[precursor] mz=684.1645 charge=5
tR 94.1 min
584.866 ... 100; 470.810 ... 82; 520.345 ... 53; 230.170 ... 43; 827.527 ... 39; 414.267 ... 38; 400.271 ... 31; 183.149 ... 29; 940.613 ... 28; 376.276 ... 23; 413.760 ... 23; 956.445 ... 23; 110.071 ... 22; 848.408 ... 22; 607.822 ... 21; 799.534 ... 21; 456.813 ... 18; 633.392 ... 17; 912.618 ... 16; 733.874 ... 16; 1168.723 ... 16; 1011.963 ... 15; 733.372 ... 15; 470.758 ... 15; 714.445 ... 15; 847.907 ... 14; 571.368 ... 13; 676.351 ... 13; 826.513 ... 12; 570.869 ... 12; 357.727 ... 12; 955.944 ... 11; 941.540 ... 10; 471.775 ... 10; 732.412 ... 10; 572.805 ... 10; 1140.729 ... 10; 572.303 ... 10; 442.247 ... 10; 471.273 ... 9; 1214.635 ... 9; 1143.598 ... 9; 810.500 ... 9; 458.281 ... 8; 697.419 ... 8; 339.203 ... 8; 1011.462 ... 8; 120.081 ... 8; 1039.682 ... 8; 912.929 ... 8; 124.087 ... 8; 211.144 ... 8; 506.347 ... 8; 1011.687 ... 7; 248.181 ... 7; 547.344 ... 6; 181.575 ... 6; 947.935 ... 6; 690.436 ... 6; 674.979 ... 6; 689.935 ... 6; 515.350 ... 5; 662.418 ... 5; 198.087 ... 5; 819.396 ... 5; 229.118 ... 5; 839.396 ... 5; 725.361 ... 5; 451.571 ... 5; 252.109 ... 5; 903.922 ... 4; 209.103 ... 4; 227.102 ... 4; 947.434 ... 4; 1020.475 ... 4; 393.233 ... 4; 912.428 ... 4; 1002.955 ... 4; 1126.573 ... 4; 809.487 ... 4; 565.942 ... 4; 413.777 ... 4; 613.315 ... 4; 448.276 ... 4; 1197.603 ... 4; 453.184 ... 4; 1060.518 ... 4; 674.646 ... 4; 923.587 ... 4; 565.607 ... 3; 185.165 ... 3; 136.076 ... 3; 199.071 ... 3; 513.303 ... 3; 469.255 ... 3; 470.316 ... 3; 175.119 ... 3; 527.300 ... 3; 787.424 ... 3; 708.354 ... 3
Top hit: [+229.1629]-RTVAGIIVEPIQSEGGDNHASDDFFRK[+229.1629] - very strong
Elemental formula: C144[13C]8H240N40[15N]2O47
Theoretical neutral mass: 3415.7890 Da
Share of listed intensity explained: 80%
Cleavages seen: 18 of 26
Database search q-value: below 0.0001
Source protein: 4-aminobutyrate aminotransferase, mitochondrial (Abat, P61922)
Species: Mus musculus
Order not fixed by the main ion series: R1-G5, G16-D17, S21-D22, F24-R26
Peak assignments: 110.071 imm. H; 120.081 imm. F; 183.149 int. PI-CO; 209.103 int. HA; 211.144 int. PI; 227.102 int. EP; 229.118 int. VE; 230.170 tag ion; 252.109 int. NH; 339.203 int. PIQ; 357.727 b5++; 376.276 y1; 413.760 y4++; 414.267 b6++; 470.810 b7++; 471.273 y5++; 471.775 y5++ isotope; 515.350 y2-NH3; 520.345 b8++; 565.607 y13+++; 565.942 y13+++ isotope; 572.303 y7++; 572.805 y7++ isotope; 584.866 b9++; 607.822 y8++; 633.392 b10++; 662.418 y3-NH3; 676.351 y9++; 689.935 b11++; 690.436 b11++ isotope; 697.419 b5-NH3; 714.445 b5; 733.372 y10++; 733.874 y10++ isotope; 799.534 a6; 809.487 y4-NH3; 810.500 b6-NH3; 819.396 y12++; 826.513 y4; 827.527 b6; 839.396 y13-NH3++; 847.907 y13++; 848.408 y13++ isotope; 903.922 y14-NH3++; 912.428 y14++; 912.618 a7; 912.929 y14++ isotope; 923.587 b7-NH3; 940.613 b7; 941.540 y5; 947.434 y15-NH3++; 947.935 y15-NH3++ isotope; 955.944 y15++; 956.445 y15++ isotope; 1011.462 y16-NH3++; 1011.687 a8; 1011.963 y16-NH3++ isotope; 1039.682 b8; 1126.573 y7-NH3; 1140.729 a9; 1143.598 y7; 1168.723 b9; 1197.603 y8-NH3; 1214.635 y8

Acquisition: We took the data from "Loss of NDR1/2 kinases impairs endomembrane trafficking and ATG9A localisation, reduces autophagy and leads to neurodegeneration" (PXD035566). Material from Mus musculus was analysed. Conditions of this sample: strain: C57BL/6J background; material: hippocampus; time: postnatal day 20; extract: total proteome (phospho-enrichment flow-through), high-pH reversed-phase fraction; tmt mix: 5 control and 5 Ndr1/2 double knockout hippocampi; fraction: high-pH fraction 4. Proteins were cut into peptides with trypsin. The instrument in this experiment was Orbitrap Eclipse; ions were fragmented by HCD.